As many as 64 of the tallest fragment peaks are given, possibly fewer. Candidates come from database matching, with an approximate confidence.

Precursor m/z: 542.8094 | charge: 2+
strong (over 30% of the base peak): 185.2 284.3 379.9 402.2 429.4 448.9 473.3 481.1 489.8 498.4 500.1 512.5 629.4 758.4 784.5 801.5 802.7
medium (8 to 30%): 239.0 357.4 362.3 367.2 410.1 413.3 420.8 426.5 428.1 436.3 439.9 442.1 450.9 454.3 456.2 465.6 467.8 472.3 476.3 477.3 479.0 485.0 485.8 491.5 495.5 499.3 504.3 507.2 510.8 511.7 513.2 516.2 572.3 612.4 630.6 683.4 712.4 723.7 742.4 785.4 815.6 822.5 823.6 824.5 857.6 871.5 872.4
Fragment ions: y3 +VQR = 402.2 | y4 +A = 473.3 | y5 +V = 572.3 | y6 +G = 629.4 | y7 +L = 742.4 | y8 +D = 857.6 | y8^2+ = 429.4 | y9^2+ +V = 479.0 | b5 = 456.2 | b6 +G = 513.2 | b7 +V = 612.4 | b8 +A = 683.4
Likeliest peptide: GAVDLGVAVQR [99%]
Modified residues: none
Precursor error: +0.5 ppm
Intensity explained: 21%
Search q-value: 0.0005
Observed mass: 1083.604 Da
Order not shown by the fragments: G1-A2, V9-R11

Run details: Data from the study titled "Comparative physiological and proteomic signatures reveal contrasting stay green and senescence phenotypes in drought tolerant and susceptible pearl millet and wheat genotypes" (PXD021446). Species in the dataset: Triticum aestivum and [Pennisetum] glaucum subsp. monodii. Conditions of this sample: extract: total protein, SDS-PAGE pre-fractionated, in-gel tryptic digest. Cleaved with trypsin. Instrument: LTQ Orbitrap Elite, CID. Expect fragment mass errors of up to 0.5 m/z.